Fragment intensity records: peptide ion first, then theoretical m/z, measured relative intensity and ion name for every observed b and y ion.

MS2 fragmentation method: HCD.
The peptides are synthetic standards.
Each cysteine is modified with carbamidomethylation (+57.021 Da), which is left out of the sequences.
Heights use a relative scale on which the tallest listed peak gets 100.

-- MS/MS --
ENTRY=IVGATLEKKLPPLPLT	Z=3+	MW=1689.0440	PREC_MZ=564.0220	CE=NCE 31
mz | intensity % | ion
--- | --- | ---
120.066 | 24 | y(1)
213.160 | 65 | b(2)
233.150 | 10 | y(2)
270.181 | 9 | b(3)
330.202 | 93 | y(3)
341.218 | 4 | b(4)
442.266 | 5 | b(5)
443.286 | 2 | y(4)
470.795 | 1 | b(9)++
527.337 | 2 | b(10)++
540.339 | 2 | y(5)
555.350 | 2 | b(6)
568.358 | 2 | y(10)++
575.863 | 6 | b(11)++
624.390 | 24 | b(12)++
624.900 | 12 | y(11)++
637.392 | 44 | y(6)
675.424 | 5 | y(12)++
680.932 | 37 | b(13)++
684.393 | 1 | b(7)
710.942 | 2 | y(13)++
729.458 | 17 | b(14)++
739.453 | 100 | y(14)++
750.476 | 2 | y(7)
786.000 | 5 | b(15)++
788.987 | 41 | y(15)++
812.488 | 1 | b(8)
878.571 | 4 | y(8)
940.583 | 8 | b(9)
1006.666 | 5 | y(9)
1053.667 | 2 | b(10)
1135.708 | 4 | y(10)
1150.719 | 4 | b(11)
1247.772 | 5 | b(12)
1248.793 | 4 | y(11)
1360.856 | 1 | b(13)

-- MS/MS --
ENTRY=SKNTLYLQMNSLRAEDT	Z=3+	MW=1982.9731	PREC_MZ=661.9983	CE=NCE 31
mz | intensity % | ion
--- | --- | ---
120.066 | 50 | y(1)
216.134 | 26 | b(2)
235.092 | 36 | y(2)
330.177 | 12 | b(3)
364.135 | 2 | y(3)
396.198 | 2 | y(7)++
410.732 | 10 | b(7)++
431.225 | 12 | b(4)
435.172 | 2 | y(4)
453.220 | 2 | y(8)++
474.761 | 7 | b(8)++
518.740 | 2 | y(9)++
540.281 | 5 | b(9)++
544.309 | 44 | b(5)
582.769 | 4 | y(10)++
591.273 | 33 | y(5)
640.819 | 3 | b(11)++
704.357 | 36 | y(6)
707.372 | 83 | b(6)
775.411 | 10 | b(13)++
791.389 | 62 | y(7)
810.930 | 3 | b(14)++
820.456 | 34 | b(7)
875.451 | 11 | b(15)++
905.432 | 100 | y(8)
932.965 | 13 | b(16)++
948.515 | 30 | b(8)
1036.473 | 77 | y(9)
1079.555 | 4 | b(9)
1164.531 | 20 | y(10)
1277.615 | 4 | y(11)

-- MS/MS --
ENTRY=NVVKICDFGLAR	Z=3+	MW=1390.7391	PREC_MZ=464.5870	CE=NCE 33
mz | intensity % | ion
--- | --- | ---
175.119 | 24 | y(1)
214.119 | 14 | b(2)
246.156 | 23 | y(2)
359.240 | 17 | y(3)
416.262 | 100 | y(4)
540.287 | 50 | y(9)++
563.330 | 56 | y(5)
589.821 | 22 | y(10)++
639.355 | 3 | y(11)++
678.357 | 31 | y(6)
838.388 | 68 | y(7)
951.472 | 81 | y(8)

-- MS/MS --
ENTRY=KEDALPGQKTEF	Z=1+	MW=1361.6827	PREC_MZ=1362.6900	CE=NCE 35
mz | intensity % | ion
--- | --- | ---
258.145 | 2 | b(2)
373.172 | 2 | b(3)
396.177 | 1 | y(3)
444.209 | 3 | b(4)
524.271 | 9 | y(4)
557.293 | 17 | b(5)
652.330 | 3 | y(5)
654.346 | 4 | b(6)
709.352 | 3 | y(6)
711.367 | 3 | b(7)
806.404 | 100 | y(7)
839.426 | 11 | b(8)
919.488 | 7 | y(8)
967.521 | 8 | b(9)
990.525 | 4 | y(9)
1068.568 | 3 | b(10)
1105.552 | 2 | y(10)
1197.611 | 6 | b(11)
1234.595 | 1 | y(11)

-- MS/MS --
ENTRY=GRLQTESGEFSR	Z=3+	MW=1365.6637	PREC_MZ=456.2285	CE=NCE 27
mz | intensity % | ion
--- | --- | ---
175.119 | 7 | y(1)
205.113 | 2 | y(3)++
214.130 | 3 | b(2)
228.140 | 2 | b(4)++
262.151 | 13 | y(2)
269.635 | 1 | y(4)++
278.664 | 6 | b(5)++
298.145 | 1 | y(5)++
327.214 | 5 | b(3)
341.661 | 5 | y(6)++
343.185 | 3 | b(6)++
386.701 | 2 | b(7)++
409.219 | 49 | y(3)
455.272 | 31 | b(4)
538.262 | 14 | y(4)
556.320 | 25 | b(5)
577.278 | 3 | y(10)++
595.283 | 48 | y(5)
682.315 | 100 | y(6)
685.363 | 24 | b(6)
772.395 | 5 | b(7)
811.358 | 9 | y(7)
829.416 | 5 | b(8)
912.406 | 3 | y(8)
958.459 | 3 | b(9)

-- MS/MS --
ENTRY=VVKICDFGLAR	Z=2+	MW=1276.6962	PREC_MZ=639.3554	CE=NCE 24
mz | intensity % | ion
--- | --- | ---
175.119 | 3 | y(1)
199.144 | 8 | b(2)
246.156 | 2 | y(2)
327.239 | 9 | b(3)
359.240 | 1 | y(3)
416.262 | 3 | y(4)
440.323 | 17 | b(4)
476.239 | 1 | y(8)++
540.287 | 100 | y(9)++
563.330 | 16 | y(5)
589.821 | 17 | y(10)++
600.354 | 3 | b(5)
678.357 | 7 | y(6)
715.381 | 8 | b(6)
838.388 | 37 | y(7)
862.449 | 1 | b(7)
919.471 | 2 | b(8)
951.472 | 41 | y(8)
1032.555 | 1 | b(9)
1079.567 | 17 | y(9)
1103.592 | 1 | b(10)

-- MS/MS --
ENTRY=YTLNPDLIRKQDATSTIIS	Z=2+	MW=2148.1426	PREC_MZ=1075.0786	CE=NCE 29
mz | intensity % | ion
--- | --- | ---
265.118 | 48 | b(2)
492.245 | 76 | b(4)
704.325 | 11 | b(6)
815.433 | 24 | b(14)++
817.409 | 10 | b(7)
829.460 | 33 | y(15)++
886.481 | 19 | y(16)++
909.473 | 60 | b(16)++
930.493 | 19 | b(8)
943.023 | 32 | y(17)++
966.015 | 100 | b(17)++
1022.557 | 98 | b(18)++
1086.594 | 15 | b(9)
1342.748 | 11 | b(11)
1457.775 | 12 | b(12)
1657.912 | 27 | y(15)

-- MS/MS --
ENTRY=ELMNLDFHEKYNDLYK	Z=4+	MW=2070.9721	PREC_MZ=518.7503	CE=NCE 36
mz | intensity % | ion
--- | --- | ---
147.113 | 82 | y(1)
243.134 | 15 | b(2)
310.176 | 100 | y(2)
403.868 | 20 | y(9)+++
423.260 | 40 | y(3)
452.891 | 22 | y(10)+++
472.248 | 5 | y(7)++
491.233 | 6 | y(11)+++
528.928 | 4 | y(12)+++
536.769 | 5 | y(8)++
538.287 | 25 | y(4)
605.299 | 81 | y(9)++
629.300 | 4 | b(10)++
652.330 | 29 | y(5)
678.833 | 52 | y(10)++
736.346 | 74 | y(11)++
792.888 | 43 | y(12)++
815.393 | 48 | y(6)
849.910 | 45 | y(13)++
943.488 | 39 | y(7)
1072.531 | 40 | y(8)
1209.590 | 16 | y(9)

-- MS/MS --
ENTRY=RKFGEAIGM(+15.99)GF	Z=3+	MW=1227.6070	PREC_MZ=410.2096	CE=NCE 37
mz | intensity % | ion
--- | --- | ---
143.105 | 1 | b(2)++
166.086 | 100 | y(1)
216.640 | 3 | b(3)++
223.108 | 29 | y(2)
245.150 | 2 | b(4)++
285.203 | 11 | b(2)
309.672 | 5 | b(5)++
345.190 | 17 | b(6)++
401.732 | 5 | b(7)++
430.243 | 10 | b(8)++
432.272 | 6 | b(3)
489.293 | 7 | b(4)
618.336 | 20 | b(5)
689.373 | 26 | b(6)
802.457 | 5 | b(7)
859.478 | 16 | b(8)

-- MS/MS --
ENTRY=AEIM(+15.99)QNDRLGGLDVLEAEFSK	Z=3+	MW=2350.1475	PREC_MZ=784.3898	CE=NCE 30
mz | intensity % | ion
--- | --- | ---
147.113 | 9 | y(1)
201.087 | 67 | b(2)
234.145 | 17 | y(2)
314.171 | 25 | b(3)
381.213 | 20 | y(3)
461.206 | 7 | b(4)
487.722 | 7 | b(8)++
510.256 | 10 | y(4)
544.264 | 4 | b(9)++
581.293 | 29 | y(5)
601.285 | 8 | b(11)++
710.336 | 41 | y(6)
715.341 | 32 | b(13)++
764.875 | 7 | b(14)++
767.417 | 16 | y(14)++
823.420 | 46 | y(7)
824.931 | 14 | y(15)++
881.952 | 38 | y(16)++
922.488 | 19 | y(8)
945.981 | 81 | y(17)++
1019.499 | 100 | y(18)++
1037.515 | 36 | y(9)
1076.041 | 46 | y(19)++
1201.563 | 7 | b(11)
1207.620 | 7 | y(11)
1264.642 | 11 | y(12)

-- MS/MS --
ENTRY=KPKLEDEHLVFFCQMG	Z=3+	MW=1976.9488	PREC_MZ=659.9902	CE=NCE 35
mz | intensity % | ion
--- | --- | ---
207.080 | 34 | y(2)
226.155 | 15 | b(2)
335.138 | 2 | y(3)
354.250 | 2 | b(3)
489.256 | 34 | b(8)++
545.798 | 70 | b(9)++
595.332 | 97 | b(10)++
668.867 | 100 | b(11)++
711.404 | 5 | b(6)
742.401 | 46 | b(12)++
822.416 | 11 | b(13)++
840.446 | 3 | b(7)
886.445 | 7 | b(14)++
977.505 | 6 | b(8)
1090.589 | 5 | b(9)
1189.658 | 8 | b(10)

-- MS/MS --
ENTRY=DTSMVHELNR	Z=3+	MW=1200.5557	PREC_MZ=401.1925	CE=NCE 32
mz | intensity % | ion
--- | --- | ---
175.119 | 65 | y(1)
217.082 | 13 | b(2)
289.162 | 9 | y(2)
334.677 | 100 | y(5)++
384.212 | 26 | y(6)++
402.246 | 57 | y(3)
449.732 | 13 | y(7)++
493.248 | 24 | y(8)++
531.289 | 73 | y(4)
668.347 | 76 | y(5)
767.416 | 25 | y(6)
898.456 | 3 | y(7)

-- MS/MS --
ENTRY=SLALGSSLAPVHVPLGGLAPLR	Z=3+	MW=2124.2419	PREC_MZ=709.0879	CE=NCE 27
mz | intensity % | ion
--- | --- | ---
175.119 | 2 | y(1)
201.123 | 38 | b(2)
272.160 | 68 | b(3)
385.245 | 12 | b(4)
442.266 | 4 | b(5)
447.282 | 9 | y(9)++
456.293 | 2 | y(4)
496.816 | 1 | y(10)++
529.298 | 5 | b(6)
565.346 | 4 | y(11)++
567.319 | 2 | b(12)++
614.880 | 1 | y(12)++
616.330 | 2 | b(7)
626.398 | 5 | y(6)
663.406 | 31 | y(13)++
683.420 | 6 | y(7)
698.925 | 27 | y(14)++
729.414 | 1 | b(8)
755.467 | 15 | y(15)++
796.504 | 2 | y(8)
798.983 | 21 | y(16)++
800.451 | 2 | b(9)
842.499 | 27 | y(17)++
871.004 | 100 | b(19)++
871.010 | 100 | y(18)++
893.557 | 42 | y(9)
927.552 | 32 | y(19)++
963.070 | 28 | y(20)++
992.625 | 5 | y(10)
1129.684 | 4 | y(11)
1232.700 | 2 | b(13)
1325.805 | 7 | y(13)

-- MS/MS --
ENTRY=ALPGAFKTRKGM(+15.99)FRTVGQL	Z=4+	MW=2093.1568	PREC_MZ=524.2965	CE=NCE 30
mz | intensity % | ion
--- | --- | ---
132.102 | 32 | y(1)
185.128 | 13 | b(2)
513.293 | 1 | y(13)+++
557.308 | 5 | b(6)
560.312 | 2 | b(15)+++
585.994 | 3 | y(15)+++
605.002 | 7 | y(16)+++
612.342 | 3 | b(17)+++
637.352 | 100 | y(17)+++
655.028 | 8 | b(18)+++
705.388 | 4 | y(12)++
711.390 | 2 | b(13)++
769.435 | 4 | y(13)++
842.969 | 3 | y(14)++
878.488 | 2 | y(15)++
906.999 | 4 | y(16)++